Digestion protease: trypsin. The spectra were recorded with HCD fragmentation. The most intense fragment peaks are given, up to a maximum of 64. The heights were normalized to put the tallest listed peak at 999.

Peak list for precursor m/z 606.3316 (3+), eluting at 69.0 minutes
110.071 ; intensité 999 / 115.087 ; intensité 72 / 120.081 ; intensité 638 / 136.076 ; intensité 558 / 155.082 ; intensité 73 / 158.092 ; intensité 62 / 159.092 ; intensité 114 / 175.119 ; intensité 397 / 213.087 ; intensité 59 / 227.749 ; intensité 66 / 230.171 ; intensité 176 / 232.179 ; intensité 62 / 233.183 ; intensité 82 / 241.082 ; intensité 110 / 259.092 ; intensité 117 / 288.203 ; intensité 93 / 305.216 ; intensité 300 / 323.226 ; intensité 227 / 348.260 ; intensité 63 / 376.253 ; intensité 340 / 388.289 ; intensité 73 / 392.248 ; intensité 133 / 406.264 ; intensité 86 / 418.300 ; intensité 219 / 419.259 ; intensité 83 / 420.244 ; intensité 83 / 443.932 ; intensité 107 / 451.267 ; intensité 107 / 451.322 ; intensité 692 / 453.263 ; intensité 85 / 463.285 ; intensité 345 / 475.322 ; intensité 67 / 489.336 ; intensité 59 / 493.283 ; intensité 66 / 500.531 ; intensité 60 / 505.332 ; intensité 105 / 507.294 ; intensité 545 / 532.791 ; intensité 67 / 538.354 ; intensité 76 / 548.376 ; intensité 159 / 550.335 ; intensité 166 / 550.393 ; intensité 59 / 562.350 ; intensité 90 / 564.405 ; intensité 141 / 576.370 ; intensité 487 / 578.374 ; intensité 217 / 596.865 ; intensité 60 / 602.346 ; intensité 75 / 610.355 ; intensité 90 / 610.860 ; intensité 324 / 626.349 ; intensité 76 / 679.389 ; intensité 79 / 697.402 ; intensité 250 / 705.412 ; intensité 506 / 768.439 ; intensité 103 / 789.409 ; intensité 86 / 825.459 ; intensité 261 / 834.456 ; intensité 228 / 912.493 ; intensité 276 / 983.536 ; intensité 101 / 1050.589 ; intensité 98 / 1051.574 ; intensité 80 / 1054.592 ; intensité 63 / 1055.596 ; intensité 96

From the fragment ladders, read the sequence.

The precursor is at m/z 606.3316, its charge is 3+, and its neutral mass is 1815.973 Da.

y fragments, read from the C-terminus, starting with one water and one proton (19.018):
y1 175.119: +156.101 = R
y2 288.203: +113.084 = L/I
y3 451.267: +163.064 = Y
y4 550.335: +99.068 = V
y5 697.402: +147.067 = F
y6 768.439: +71.037 = A
y7 825.459: +57.020 = G
y8 912.493: +87.034 = S
y9 983.536: +71.043 = A
Intact peptide (MH+) less the final y ion: 833.44 = an unread stretch

b-ion series, N-terminus onward, starting at 1.007 (a proton):
b1 406.264: +405.257 = T with the terminal +304.21
b2 463.285: +57.021 = G
b3 576.370: +113.085 = L/I
b4 705.412: +129.042 = E
b5 834.456: +129.044 = E

The sequence assigned to this spectrum is (+304.21)-TGIEEASGAFVYLR, and its computed mass is 1815.969 Da. The ladders do not distinguish L from I.

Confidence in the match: 99%
Assignments: {"120.081": "immonium F", "136.076": "immonium Y", "158.092": "y1-NH3", "175.119": "y1", "241.082": "internal EE-H2O", "259.092": "internal EE", "288.203": "y2", "305.216": "intact tag", "406.264": "b1", "451.267": "y3", "463.285": "b2", "548.376": "a3", "550.335": "y4", "576.370": "b3", "697.402": "y5", "705.412": "b4", "768.439": "y6", "825.459": "y7", "834.456": "b5", "912.493": "y8", "983.536": "y9"}